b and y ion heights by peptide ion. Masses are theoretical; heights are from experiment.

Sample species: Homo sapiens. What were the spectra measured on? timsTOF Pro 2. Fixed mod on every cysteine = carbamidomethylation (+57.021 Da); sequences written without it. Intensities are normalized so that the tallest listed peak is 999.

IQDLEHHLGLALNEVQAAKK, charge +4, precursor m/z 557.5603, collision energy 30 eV
242.150, 320 <b2>
346.245, 480 <y3>
357.177, 407 <b3>
417.282, 324 <y4>
437.214, 636 <b7^2>
493.756, 255 <b8^2>
500.793, 627 <y9^2>
522.267, 800 <b9^2>
536.311, 402 <y10^2>
545.341, 744 <y5>
578.809, 554 <b10^2>
592.854, 294 <y11^2>
599.304, 260 <b5>
614.328, 709 <b11^2>
644.409, 216 <y6>
670.870, 471 <b12^2>
677.906, 307 <y13^2>
727.891, 999 <b13^2>
773.452, 281 <y7>
792.412, 229 <b14^2>
814.965, 363 <y15^2>
873.421, 324 <b7>
887.495, 368 <y8>
986.505, 221 <b8>
993.542, 337 <y18^2>
1000.579, 260 <y9>
1043.527, 260 <b9>
1071.616, 39 <y10>
1227.648, 234 <b11>
1454.775, 43 <b13>

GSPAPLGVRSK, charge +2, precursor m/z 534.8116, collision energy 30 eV
242.114, 347 <b3>
313.151, 172 <b4>
390.246, 218 <y3>
489.314, 223 <y4>
546.336, 347 <y5>
659.420, 213 <y6>
756.473, 999 <y7>
827.510, 401 <y8>
835.478, 116 <b9>
922.510, 151 <b10>
924.562, 378 <y9>

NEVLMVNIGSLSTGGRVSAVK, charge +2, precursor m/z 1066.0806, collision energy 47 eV
244.093, 156 <b2>
343.161, 876 <b3>
456.245, 852 <b4>
587.286, 999 <b5>
686.354, 663 <b6>
716.441, 516 <y7>
773.463, 794 <y8>
800.397, 450 <b7>
874.510, 581 <y9>
913.481, 573 <b8>
961.543, 279 <y10>
1057.535, 270 <b10>
1074.627, 516 <y11>
1161.659, 500 <y12>
1218.680, 688 <y13>
1331.764, 344 <y14>
1445.807, 508 <y15>
1544.875, 876 <y16>
1675.916, 655 <y17>